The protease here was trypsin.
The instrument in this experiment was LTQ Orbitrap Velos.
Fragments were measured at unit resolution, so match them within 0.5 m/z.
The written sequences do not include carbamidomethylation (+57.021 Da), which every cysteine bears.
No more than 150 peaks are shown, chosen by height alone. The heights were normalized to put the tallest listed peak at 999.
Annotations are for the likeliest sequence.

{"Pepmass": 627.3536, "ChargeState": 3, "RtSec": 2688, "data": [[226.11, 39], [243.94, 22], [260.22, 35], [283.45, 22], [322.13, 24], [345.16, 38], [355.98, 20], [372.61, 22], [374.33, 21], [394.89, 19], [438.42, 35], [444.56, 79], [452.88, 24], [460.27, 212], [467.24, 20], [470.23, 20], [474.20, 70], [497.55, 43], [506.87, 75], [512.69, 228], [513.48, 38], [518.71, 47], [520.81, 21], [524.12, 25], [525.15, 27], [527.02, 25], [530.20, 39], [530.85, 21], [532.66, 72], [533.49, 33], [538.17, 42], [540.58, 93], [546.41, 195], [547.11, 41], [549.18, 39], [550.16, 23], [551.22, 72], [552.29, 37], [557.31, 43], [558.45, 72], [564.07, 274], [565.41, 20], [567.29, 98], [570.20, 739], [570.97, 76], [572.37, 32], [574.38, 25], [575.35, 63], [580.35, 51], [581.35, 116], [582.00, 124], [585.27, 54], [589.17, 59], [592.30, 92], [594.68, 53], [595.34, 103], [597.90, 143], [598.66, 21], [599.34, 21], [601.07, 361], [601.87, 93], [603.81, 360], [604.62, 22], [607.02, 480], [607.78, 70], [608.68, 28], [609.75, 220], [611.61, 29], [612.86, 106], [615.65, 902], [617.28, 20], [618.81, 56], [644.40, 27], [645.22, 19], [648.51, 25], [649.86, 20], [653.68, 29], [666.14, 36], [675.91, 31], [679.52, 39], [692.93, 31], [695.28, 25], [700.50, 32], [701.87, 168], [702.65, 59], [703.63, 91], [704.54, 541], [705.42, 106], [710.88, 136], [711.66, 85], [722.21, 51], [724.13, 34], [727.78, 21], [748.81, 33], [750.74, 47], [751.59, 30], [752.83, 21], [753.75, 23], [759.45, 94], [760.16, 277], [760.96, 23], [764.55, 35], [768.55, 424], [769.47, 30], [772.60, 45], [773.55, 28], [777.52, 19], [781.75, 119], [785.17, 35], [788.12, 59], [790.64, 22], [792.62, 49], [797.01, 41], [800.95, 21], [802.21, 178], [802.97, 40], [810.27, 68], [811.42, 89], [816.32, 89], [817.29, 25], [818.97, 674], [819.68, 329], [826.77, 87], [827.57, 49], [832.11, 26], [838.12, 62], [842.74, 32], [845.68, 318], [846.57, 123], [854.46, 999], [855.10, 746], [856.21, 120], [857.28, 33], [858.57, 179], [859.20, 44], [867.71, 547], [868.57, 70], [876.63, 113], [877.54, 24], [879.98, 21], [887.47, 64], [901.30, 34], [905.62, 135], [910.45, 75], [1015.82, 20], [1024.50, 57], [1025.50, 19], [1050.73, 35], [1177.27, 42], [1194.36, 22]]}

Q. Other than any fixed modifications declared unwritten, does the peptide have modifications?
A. No, none.

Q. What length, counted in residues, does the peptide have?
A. Number of residues: 17.

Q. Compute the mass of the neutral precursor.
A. 1879.039 Da [(m/z − 1.00728) × 3].

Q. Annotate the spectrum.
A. y2 (260.22), b4 (345.16), y4 (460.27), y9²⁺ or y13³⁺ (512.69), y14³⁺ (546.41), y15³⁺ (570.20), y5 (575.35), y10²⁺ (581.35), a6 (592.30), y16³⁺ (603.81), b13-H2O²⁺ (701.87), y6 (703.63), y12²⁺ (704.54), b13²⁺ (710.88), y13-H2O²⁺ (759.45), y13²⁺ (768.55), b15-H2O²⁺ (802.21), b15²⁺ (811.42), y7 (816.32), y7 13C (817.29), y14²⁺ (818.97), y15²⁺ (854.46), b16-H2O²⁺ (858.57), b16²⁺ (867.71), y8 (887.47)

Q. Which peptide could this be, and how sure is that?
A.
#1 ATATQFVHHALKDSILK (99%)

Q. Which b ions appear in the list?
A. b4, b13, b15 and b16.

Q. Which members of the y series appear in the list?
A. y2, y4, y5, y6, y7, y8, y10, y12, y13, y14, y15 and y16.

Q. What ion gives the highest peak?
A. The annotation at m/z 854.46 is y15²⁺, which stands for the last 15 residues (ATQFVHHALKDSILK), charge 2+.

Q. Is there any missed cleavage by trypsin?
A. The enzyme failed to cut after K12, giving a count of 1.